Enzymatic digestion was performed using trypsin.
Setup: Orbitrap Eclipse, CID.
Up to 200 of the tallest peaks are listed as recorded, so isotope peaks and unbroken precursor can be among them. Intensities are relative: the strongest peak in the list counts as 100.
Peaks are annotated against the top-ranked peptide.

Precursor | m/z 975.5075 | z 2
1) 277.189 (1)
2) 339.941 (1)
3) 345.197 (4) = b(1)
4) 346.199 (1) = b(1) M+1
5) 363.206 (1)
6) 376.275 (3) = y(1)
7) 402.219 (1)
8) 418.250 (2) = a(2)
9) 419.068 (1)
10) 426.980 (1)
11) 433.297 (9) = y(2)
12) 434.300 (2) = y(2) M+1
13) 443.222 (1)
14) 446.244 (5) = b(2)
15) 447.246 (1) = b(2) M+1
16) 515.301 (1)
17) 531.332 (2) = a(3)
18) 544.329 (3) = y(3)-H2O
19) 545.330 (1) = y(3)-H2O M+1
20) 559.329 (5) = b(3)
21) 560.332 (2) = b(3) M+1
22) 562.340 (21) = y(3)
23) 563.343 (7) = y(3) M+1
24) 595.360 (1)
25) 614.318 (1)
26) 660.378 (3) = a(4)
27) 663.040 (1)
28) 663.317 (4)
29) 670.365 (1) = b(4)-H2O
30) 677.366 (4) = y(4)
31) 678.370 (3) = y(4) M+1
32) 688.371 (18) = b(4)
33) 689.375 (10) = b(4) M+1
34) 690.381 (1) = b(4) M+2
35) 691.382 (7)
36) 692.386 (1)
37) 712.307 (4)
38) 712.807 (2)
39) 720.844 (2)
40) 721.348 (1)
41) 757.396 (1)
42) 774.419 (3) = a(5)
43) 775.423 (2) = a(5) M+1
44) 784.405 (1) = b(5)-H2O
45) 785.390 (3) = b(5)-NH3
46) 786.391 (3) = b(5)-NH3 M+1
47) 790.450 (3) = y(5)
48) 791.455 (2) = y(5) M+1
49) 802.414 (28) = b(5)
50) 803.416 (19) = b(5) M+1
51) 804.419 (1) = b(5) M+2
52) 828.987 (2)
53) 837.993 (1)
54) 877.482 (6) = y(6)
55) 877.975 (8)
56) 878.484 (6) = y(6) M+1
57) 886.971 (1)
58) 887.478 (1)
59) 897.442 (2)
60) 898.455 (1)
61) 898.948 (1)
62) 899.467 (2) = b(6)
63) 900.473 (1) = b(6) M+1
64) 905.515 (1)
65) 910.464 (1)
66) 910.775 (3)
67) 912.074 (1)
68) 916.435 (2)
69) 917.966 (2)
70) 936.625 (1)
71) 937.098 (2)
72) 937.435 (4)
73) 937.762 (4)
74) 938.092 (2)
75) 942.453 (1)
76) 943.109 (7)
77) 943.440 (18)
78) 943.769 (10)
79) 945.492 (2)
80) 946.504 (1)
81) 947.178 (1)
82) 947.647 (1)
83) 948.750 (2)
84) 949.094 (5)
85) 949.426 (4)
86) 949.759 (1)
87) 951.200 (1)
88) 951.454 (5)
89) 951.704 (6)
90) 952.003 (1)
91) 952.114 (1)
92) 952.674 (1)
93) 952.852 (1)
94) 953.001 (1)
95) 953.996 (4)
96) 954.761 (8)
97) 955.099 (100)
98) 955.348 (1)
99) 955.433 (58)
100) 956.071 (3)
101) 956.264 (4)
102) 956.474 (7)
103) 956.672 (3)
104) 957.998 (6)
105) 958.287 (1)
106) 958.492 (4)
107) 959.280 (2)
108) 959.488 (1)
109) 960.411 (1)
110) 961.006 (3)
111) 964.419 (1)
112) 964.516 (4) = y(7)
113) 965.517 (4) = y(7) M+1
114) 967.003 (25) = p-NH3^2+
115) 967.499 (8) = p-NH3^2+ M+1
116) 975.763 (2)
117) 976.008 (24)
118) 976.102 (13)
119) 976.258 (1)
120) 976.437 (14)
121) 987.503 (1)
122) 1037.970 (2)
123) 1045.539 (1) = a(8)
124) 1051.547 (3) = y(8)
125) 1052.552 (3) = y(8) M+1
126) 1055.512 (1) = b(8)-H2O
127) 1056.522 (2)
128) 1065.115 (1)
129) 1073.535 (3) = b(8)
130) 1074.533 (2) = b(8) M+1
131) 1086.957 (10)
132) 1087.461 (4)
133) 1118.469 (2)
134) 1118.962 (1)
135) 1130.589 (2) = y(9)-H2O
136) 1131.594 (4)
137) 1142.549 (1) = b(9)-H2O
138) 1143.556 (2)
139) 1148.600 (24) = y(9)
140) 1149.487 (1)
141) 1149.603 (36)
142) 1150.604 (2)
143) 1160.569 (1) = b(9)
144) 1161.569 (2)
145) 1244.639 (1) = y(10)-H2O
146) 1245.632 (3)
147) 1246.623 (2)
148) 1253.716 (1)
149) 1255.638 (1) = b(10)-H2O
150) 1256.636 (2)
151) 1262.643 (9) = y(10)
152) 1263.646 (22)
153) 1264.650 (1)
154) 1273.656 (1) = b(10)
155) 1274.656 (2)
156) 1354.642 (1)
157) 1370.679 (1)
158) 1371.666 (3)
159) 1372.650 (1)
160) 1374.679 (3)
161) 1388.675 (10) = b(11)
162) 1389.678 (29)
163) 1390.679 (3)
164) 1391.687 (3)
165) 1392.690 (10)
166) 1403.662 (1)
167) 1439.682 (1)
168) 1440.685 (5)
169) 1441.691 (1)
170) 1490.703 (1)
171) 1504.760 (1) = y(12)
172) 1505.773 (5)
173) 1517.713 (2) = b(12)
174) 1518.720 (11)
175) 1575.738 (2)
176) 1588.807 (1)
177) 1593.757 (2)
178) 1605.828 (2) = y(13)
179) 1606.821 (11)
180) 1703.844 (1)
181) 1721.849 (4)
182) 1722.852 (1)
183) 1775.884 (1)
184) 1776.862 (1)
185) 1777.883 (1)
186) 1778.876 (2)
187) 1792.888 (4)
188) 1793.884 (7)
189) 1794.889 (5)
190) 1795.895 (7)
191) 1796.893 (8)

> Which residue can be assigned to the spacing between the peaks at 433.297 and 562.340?
Observed difference: 129.043. Matching residue: glutamate (E). Residue mass: 129.043.

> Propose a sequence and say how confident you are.
- [+229.1629]-DTLENPSSSLDEGK[+229.1629]	0.99

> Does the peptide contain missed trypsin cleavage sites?
Zero.

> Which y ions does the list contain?
y1, y2, y3, y4, y5, y6, y7, y8, y9, y10, y12 and y13.

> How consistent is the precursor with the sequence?
The calculated m/z comes out at 975.5070, for an error of +0.5 ppm.